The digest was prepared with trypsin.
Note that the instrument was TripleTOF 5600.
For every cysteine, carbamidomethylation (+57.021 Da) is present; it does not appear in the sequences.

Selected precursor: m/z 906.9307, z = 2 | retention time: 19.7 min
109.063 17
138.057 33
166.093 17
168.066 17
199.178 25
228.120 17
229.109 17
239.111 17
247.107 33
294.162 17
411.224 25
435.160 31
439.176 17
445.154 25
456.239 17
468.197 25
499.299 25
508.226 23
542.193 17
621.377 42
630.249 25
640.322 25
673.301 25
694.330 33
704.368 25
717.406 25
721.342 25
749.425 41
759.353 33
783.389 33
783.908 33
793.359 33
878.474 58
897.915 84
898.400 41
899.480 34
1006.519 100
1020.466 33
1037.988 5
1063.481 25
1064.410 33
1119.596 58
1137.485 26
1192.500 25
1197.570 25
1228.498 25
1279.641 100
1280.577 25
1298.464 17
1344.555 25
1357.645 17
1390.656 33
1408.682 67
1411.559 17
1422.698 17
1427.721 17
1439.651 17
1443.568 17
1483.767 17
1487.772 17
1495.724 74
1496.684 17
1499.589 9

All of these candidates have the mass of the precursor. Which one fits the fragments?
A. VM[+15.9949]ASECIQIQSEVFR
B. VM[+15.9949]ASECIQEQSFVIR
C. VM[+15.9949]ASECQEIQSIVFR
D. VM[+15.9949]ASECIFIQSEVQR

Pick B, VM[+15.9949]ASECIQEQSFVIR. Matched b and y fragment ions: 8 for A, 11 for B, 9 for C and 7 for D.

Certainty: very strong
Annotation: 1006.519 = y(8); 1279.641 = y(10); 897.915 = prec-H2O^2+; 1495.724 = y(12); 1408.682 = y(11); 1119.596 = y(9); 878.474 = y(7); 621.377 = y(5); 749.425 = y(6); 247.107 = b(2); 1390.656 = y(11)-H2O; 630.249 = b(6)-CH4SO; 640.322 = y(10)^2+; 1192.500 = b(10)